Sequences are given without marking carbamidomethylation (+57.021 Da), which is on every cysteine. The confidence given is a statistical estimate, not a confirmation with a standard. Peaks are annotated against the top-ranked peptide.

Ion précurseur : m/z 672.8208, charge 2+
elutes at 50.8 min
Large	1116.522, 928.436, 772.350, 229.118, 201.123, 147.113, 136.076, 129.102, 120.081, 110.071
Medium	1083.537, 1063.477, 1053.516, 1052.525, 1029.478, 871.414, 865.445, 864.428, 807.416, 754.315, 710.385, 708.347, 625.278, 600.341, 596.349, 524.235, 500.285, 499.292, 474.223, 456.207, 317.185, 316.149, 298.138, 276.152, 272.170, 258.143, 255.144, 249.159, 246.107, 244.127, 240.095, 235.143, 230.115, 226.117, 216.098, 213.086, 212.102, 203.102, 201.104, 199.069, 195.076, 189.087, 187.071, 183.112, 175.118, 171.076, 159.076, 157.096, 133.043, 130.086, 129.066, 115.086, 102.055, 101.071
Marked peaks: 102.055 (E immonium), 120.081 (F immonium), 129.102 (y1-H2O), 130.086 (y1-NH3), 147.113 (y1), 157.096 (int. GV), 159.076 (int. TG), 171.076 (int. ST-H2O), 189.087 (int. ST), 201.123 (a2), 203.102 (int. TT), 229.118 (b2), 246.107 (int. STG), 258.143 (y2-H2O), 276.152 (y2), 298.138 (b3-H2O), 316.149 (b3), 456.207 (b5-H2O), 474.223 (b5), 524.235 (y4), 625.278 (y5), 708.347 (y6-CH4SO), 772.350 (y6), 807.416 (y7-CH4SO), 871.414 (y7), 928.436 (y8), 1029.478 (y9), 1052.525 (y10-CH4SO), 1116.522 (y10)
Possible identities:
1. VESTGVFTTM(ox)EK - high
PTMs: oxidation on M10 | Monoisotopic mass: 1343.6279 Da | Precursor mass error: -0.6 ppm | Share of listed intensity explained: 60% | From protein: Glyceraldehyde-3-phosphate dehydrogenase (GAPDH, P04406) | Position in protein: 96-107 | Measured neutral mass: 1343.627 Da | Peptide ends: one end was not made by the enzyme | Residues whose order the peaks leave open: V1-E2, T9-M10

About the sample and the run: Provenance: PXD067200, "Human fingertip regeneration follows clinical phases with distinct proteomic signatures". Species sampled: Homo sapiens. Conditions of this sample: material: wound fluid; clinical group: fingertip amputation wound; treatment: silicone finger cap. Digested with trypsin. Which instrument? Q Exactive HF.